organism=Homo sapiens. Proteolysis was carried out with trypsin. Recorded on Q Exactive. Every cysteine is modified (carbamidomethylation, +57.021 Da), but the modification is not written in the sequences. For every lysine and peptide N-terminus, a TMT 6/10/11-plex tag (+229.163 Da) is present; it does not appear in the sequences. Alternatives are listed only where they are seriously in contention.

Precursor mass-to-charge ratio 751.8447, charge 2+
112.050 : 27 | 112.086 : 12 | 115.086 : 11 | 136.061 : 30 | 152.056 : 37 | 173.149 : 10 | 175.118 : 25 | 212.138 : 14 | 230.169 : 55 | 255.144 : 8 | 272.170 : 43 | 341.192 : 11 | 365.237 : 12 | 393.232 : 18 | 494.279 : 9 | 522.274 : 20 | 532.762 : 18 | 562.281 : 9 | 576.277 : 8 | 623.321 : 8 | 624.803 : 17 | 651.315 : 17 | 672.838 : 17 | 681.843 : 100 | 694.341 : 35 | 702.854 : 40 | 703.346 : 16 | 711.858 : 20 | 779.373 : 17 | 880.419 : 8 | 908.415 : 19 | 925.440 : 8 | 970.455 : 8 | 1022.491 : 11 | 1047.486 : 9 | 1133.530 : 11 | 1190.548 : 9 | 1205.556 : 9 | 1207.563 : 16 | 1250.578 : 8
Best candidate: YEEQERS[+79.9663]PR 0.99
Bond coverage: 8 of 8; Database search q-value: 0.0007; Source protein: Pre-mRNA-splicing factor CWC22 homolog (CWC22, Q9HCG8); Protein's organism: Homo sapiens; Observed mass: 1501.675 Da; Stretches of unproven order: none
Peak assignments:
  175.118 y1
  272.170 y2
  393.232 b1
  522.274 b2
  651.315 b3
  779.373 b4
  908.415 b5
  532.762 b6^2
  255.144 y2-NH3
  341.192 y3-H3PO4
  1047.486 b6-NH3
  1133.530 b7-H3PO4
  365.237 a1
  494.279 a2
  623.321 a3
  880.419 a5
  702.854 prec-H3PO4^2
  112.086 Imm-R-NH3
  230.169 whole tag